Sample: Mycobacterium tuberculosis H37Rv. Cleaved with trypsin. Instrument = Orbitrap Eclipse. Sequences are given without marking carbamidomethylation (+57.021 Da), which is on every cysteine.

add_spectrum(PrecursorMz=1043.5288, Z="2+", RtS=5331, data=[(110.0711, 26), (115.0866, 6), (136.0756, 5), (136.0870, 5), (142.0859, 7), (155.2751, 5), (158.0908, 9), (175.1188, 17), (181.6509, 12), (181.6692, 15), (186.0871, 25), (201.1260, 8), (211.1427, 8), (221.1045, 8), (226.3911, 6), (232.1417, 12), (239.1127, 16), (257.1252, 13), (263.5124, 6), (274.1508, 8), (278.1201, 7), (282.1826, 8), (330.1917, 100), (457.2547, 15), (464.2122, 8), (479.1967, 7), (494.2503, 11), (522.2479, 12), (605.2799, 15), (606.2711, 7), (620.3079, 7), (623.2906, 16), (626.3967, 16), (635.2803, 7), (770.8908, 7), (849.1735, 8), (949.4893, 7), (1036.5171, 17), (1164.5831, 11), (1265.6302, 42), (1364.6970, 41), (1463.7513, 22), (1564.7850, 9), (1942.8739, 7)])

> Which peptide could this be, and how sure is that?
ANAQHTVVTQSYCPLALGR (99%)

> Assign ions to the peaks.
175.12,y1
232.14,y2
626.40,y6
949.49,y8
1036.52,y9
1164.58,y10
1265.63,y11
1364.70,y12
1463.75,y13
186.09,b2
257.13,b3
522.25,b5
623.29,b6
239.11,b3-H2O
605.28,b6-H2O
606.27,b6-NH3
158.09,a2
494.25,a5
211.14,internal PL
282.18,internal PLA
110.07,immonium H
136.08,immonium Y

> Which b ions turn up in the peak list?
b2, b3, b5 and b6.